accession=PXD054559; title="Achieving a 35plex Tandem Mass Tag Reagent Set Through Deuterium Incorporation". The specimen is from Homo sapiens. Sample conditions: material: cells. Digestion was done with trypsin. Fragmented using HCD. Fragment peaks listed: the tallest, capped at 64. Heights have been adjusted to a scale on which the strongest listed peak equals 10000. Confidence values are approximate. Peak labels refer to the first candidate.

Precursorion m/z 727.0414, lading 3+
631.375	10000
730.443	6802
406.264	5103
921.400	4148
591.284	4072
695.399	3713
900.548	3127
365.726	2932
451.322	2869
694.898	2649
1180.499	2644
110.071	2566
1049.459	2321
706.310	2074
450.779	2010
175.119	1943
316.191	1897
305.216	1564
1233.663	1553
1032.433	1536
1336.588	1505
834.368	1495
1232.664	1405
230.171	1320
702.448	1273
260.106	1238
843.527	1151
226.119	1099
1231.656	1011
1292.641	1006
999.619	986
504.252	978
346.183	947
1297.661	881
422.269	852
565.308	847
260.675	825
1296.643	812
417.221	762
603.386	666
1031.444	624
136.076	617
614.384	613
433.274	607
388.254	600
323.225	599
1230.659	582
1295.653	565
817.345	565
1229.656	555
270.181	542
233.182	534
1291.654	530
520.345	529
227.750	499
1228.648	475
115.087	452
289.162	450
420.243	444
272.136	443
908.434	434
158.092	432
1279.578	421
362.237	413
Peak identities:
| m/z | ion |
|---|---|
| 175.119 | y1 +R |
| 289.162 | y2 +N |
| 346.183 | y3 +G |
| 417.221 | y4 +A |
| 504.252 | y5 +S |
| 591.284 | y6 +S |
| 706.310 | y7 +N(deam) |
| 834.368 | y8 +Q |
| 921.400 | y9 +S |
| 1049.459 | y10 +Q |
| 1180.499 | y11 +M |
| 1279.578 | y12 +V |
| 1336.588 | y13 +G |
| 406.264 | b1 +(tmtpro)-T |
| 631.375 | b3 +PQ |
| 730.443 | b4 +V |
| 843.527 | b5 +I |
| 900.548 | b6 +G |
| 999.619 | b7 +V |
| 158.092 | y1-NH3 |
| 272.136 | y2-NH3 |
| 817.345 | y8-NH3 |
| 1031.444 | y10-H2O |
| 1032.433 | y10-NH3 |
| 603.386 | a3 |
| 702.448 | a4 |
| 226.119 | int. PQ |
| 260.106 | int. MQ |
| 270.181 | int. VIG |
| 305.216 | tag ion |
Sequence: (tmtpro)-TPQVIGVMQSQN(deam)SSAGNR, probability 0.99
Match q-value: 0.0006
Protein: Cleavage and polyadenylation specificity factor subunit 4 (CPSF4, O95639)
Position in protein: 218-235
Protein's organism: Homo sapiens
Neutral mass: 2178.102 Da
Residues whose order the peaks leave open: P2-Q3